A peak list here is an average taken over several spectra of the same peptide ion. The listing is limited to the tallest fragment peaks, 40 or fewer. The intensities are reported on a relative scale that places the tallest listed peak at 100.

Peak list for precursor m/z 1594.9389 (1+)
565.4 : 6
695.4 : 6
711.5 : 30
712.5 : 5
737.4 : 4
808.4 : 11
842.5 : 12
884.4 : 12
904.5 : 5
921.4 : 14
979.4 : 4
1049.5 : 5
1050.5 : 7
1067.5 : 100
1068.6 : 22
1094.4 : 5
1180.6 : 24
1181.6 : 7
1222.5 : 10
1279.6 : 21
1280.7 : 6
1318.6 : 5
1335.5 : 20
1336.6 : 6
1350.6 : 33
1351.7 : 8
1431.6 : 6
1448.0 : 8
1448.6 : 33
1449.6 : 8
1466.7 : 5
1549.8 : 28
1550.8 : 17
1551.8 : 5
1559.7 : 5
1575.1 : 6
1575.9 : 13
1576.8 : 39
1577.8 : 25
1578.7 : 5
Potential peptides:
1. FPAVLPQMPLQLIK 99%
Calculated monoisotopic mass: 1593.9317 Da; Bonds covered: 10 of 13; Taxon: Gallus gallus; Stretches of unproven order: P6-Q7, P9-Q11
Labelled peaks:
y6	711.5
y6 isotope	712.5
y7	842.5
b8	884.4
y9	1067.5
y9 isotope	1068.6
y10	1180.6
y10 isotope	1181.6
b11	1222.5
y11	1279.6
y11 isotope	1280.7
b12	1335.5
b12 isotope	1336.6
y12	1350.6
y12 isotope	1351.7
y13	1448.0
b13	1448.6
b13 isotope	1449.6
precursor-H2O	1576.8

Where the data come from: The biological material was derived from Gallus gallus. The fragmentation method was CID. Fragment m/z values are accurate only to about 0.5.